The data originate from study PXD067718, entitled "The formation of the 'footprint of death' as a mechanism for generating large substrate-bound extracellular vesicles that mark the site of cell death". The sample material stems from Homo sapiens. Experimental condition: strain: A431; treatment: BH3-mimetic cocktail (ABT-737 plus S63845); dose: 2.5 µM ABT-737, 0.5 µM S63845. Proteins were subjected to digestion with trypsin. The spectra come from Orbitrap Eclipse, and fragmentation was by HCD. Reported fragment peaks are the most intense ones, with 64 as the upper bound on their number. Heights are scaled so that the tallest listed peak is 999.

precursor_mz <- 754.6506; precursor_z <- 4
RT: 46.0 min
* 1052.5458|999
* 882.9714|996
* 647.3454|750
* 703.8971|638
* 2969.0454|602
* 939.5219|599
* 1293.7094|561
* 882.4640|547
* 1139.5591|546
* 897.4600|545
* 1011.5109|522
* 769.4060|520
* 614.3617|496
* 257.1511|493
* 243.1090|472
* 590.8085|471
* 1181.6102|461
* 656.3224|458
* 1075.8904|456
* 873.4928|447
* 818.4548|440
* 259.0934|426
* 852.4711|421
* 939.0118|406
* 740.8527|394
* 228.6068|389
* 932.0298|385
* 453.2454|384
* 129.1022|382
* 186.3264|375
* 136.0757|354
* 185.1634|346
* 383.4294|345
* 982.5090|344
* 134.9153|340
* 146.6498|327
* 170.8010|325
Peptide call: unidentified